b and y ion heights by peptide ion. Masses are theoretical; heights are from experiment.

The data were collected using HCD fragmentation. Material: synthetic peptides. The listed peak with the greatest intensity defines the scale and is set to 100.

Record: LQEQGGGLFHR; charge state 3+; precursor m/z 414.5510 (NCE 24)
156.593 1 y(2)++
175.119 16 y(1)+
230.127 10 y(3)++
242.150 59 b(2)+
286.669 4 y(4)++
312.178 18 y(2)+
315.180 7 y(5)++
343.690 6 y(6)++
371.193 15 b(3)+
372.201 27 y(7)++
436.230 20 y(8)++
459.246 34 y(3)+
499.251 2 b(4)+
500.752 100 y(9)++
556.273 72 b(5)+
564.781 40 y(10)++
629.352 5 y(5)+
670.315 6 b(7)+
686.373 5 y(6)+
743.395 18 y(7)+
871.453 2 y(8)+

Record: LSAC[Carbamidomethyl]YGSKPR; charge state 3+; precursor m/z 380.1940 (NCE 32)
175.119 7 y(1)+
201.123 6 b(2)+
244.153 1 y(4)++
272.172 22 y(2)+
272.664 5 y(5)++
354.195 14 y(6)++
400.267 7 y(3)+
432.191 1 b(4)+
434.205 32 b(8)++
434.211 32 y(7)++
469.729 10 y(8)++
487.299 15 y(4)+
513.245 10 y(9)++
544.320 100 y(5)+
707.383 91 y(6)+
867.403 30 b(8)+
867.414 30 y(7)+
938.451 1 y(8)+

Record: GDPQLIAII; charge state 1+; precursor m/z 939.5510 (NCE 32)
245.186 3 y(2)+
398.167 27 b(4)+
511.251 100 b(5)+
624.335 47 b(6)+
695.372 60 b(7)+
808.456 7 b(8)+

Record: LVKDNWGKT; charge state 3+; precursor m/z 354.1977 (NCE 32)
120.066 92 y(1)+
213.160 13 b(2)+
248.160 71 y(2)+
305.182 100 y(3)+
424.717 45 y(7)++
456.282 20 b(4)+
474.251 14 y(8)++
491.261 37 y(4)+
605.304 31 y(5)+
720.331 80 y(6)+
848.426 52 y(7)+

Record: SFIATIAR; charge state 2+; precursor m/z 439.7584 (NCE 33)
175.119 15 y(1)+
235.108 51 b(2)+
246.156 5 y(2)+
348.192 7 b(3)+
359.240 7 y(3)+
419.229 1 b(4)+
460.288 39 y(4)+
531.325 100 y(5)+
644.409 80 y(6)+

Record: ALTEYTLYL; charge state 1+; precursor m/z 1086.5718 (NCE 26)
415.219 43 b(4)+
578.282 43 b(5)+
679.330 100 b(6)+
792.414 74 b(7)+
955.477 74 b(8)+

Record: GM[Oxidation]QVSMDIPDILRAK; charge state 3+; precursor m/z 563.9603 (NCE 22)
147.113 1 y(1)+
205.064 23 b(2)+
300.713 1 y(5)++
333.123 12 b(3)+
406.753 16 y(7)++
432.191 13 b(4)+
463.295 8 y(8)++
487.335 1 y(4)+
519.223 1 b(5)+
520.809 4 y(9)++
586.329 7 y(10)++
600.419 1 y(5)+
629.845 61 y(11)++
679.379 37 y(12)++
715.446 1 y(6)+
743.408 100 y(13)++
765.291 5 b(7)+
812.499 13 y(7)+
878.375 2 b(8)+
925.583 1 y(8)+
1258.682 1 y(11)+

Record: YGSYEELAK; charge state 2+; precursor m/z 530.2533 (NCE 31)
147.113 17 y(1)+
221.092 50 b(2)+
308.124 8 b(3)+
752.383 18 y(6)+
839.415 53 y(7)+
896.436 100 y(8)+

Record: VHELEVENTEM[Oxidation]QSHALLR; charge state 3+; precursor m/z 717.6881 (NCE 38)
119.071 1 b(2)++
175.119 27 y(1)+
237.135 100 b(2)+
288.203 13 y(2)+
305.195 7 y(5)++
348.711 3 y(6)++
366.177 60 b(3)+
401.287 17 y(3)+
412.741 1 y(7)++
472.324 31 y(4)+
479.261 7 b(4)+
486.258 2 y(8)++
550.779 1 y(9)++
601.303 3 y(10)++
608.304 22 b(5)+
609.383 25 y(5)+
658.325 3 y(11)++
696.415 34 y(6)+
707.372 10 b(6)+
722.846 1 y(12)++
824.474 25 y(7)+
836.415 7 b(7)+
950.458 3 b(8)+
971.509 7 y(8)+
1100.552 4 y(9)+
1201.599 4 y(10)+
1315.642 1 y(11)+
1444.685 1 y(12)+